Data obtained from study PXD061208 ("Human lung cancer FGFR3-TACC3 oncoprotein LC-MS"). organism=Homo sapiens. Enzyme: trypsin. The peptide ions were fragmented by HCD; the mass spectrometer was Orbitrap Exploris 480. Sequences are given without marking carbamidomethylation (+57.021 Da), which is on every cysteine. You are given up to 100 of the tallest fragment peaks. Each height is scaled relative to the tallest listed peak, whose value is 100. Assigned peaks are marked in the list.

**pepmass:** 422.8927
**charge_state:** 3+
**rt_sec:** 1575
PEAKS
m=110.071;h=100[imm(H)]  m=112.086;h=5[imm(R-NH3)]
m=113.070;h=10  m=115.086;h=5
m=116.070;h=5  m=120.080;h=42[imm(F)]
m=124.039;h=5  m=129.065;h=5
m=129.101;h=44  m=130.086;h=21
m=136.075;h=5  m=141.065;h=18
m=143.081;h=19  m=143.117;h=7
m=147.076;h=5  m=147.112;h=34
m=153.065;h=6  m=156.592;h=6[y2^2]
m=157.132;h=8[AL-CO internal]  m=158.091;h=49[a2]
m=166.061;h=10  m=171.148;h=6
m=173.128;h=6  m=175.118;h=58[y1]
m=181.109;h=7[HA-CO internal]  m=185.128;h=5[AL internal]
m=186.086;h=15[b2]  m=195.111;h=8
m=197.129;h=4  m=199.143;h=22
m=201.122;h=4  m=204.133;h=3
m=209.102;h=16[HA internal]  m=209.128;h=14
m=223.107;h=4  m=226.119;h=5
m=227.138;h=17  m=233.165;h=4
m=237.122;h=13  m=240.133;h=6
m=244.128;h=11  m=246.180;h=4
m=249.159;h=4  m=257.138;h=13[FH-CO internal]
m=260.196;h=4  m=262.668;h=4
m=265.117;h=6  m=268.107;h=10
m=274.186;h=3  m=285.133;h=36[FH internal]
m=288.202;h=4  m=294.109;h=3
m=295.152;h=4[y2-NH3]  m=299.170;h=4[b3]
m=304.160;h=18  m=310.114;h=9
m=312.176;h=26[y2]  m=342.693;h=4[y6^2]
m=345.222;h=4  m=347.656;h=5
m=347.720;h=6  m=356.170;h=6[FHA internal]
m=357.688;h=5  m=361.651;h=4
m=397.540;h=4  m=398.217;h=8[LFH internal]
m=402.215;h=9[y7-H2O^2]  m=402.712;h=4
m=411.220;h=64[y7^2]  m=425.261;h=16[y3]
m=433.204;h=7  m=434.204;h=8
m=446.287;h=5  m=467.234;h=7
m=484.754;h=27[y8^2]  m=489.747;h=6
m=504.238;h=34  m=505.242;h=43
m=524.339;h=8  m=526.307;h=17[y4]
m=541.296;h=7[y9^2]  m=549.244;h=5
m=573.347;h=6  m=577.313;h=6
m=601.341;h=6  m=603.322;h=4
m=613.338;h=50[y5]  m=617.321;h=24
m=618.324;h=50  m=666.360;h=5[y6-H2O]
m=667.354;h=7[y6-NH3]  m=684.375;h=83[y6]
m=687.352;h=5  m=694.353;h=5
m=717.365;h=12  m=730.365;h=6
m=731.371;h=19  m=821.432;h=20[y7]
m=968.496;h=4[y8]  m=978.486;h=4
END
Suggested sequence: NALFHASTLHR
Probability: 0.99
Formula: C56H87N19O15; Error: -5.2 ppm; Bond coverage: 9 of 10; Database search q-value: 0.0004; Observed mass: 1265.656 Da